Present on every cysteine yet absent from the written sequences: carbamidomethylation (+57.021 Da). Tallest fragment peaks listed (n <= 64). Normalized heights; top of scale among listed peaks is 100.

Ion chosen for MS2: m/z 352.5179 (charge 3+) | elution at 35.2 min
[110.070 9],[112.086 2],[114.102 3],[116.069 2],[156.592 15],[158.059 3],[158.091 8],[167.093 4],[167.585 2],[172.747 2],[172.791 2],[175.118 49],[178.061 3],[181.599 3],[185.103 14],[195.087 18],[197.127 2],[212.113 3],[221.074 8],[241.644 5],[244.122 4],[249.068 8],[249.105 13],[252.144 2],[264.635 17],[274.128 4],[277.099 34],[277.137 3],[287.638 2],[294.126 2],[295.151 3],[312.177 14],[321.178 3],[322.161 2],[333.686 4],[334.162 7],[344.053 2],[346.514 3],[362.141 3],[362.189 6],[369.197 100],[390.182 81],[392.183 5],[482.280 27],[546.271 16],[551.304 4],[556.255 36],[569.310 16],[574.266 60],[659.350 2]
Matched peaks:
* 175.118 = y1 +R
* 312.177 = y2 +H
* 156.592 = y2²⁺
* 369.197 = y3 +G
* 185.103 = y3²⁺
* 482.280 = y4 +I
* 241.644 = y4²⁺
* 569.310 = y5 +S
* 244.122 = b4²⁺
* 574.266 = b5 +S
* 287.638 = b5²⁺
* 158.091 = y1-NH3
* 295.151 = y2-NH3
* 551.304 = y5-H2O
* 556.255 = b5-H2O
* 546.271 = a5
* 346.514 = precursor-H2O³⁺
* 167.093 = internal GH-CO
* 195.087 = internal GH
* 110.070 = Imm-H
* 112.086 = Imm-R-NH3
Match: GWSRSIGHR
Confidence in the match: 90%
Chemical formula: C45H70N18O12
Error: -9.6 ppm
Bond coverage: 5 of 8
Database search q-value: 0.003
Species: Homo sapiens
Cleavage: one end was not made by the enzyme
Residues whose order the peaks leave open: G1-R4

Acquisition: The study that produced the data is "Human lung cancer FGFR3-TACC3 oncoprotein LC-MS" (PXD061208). Organism of origin: Homo sapiens. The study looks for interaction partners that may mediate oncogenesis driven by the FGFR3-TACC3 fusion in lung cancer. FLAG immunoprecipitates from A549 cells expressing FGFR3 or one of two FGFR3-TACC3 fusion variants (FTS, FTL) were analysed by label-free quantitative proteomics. Conditions of this sample: strain: A549; material: cell lysate immunoprecipitate; genotype: FGFR3 overexpression; extract: anti-FLAG immunoprecipitation. Proteolysis was carried out with trypsin. Fragmentation: HCD; instrument: Orbitrap Exploris 480.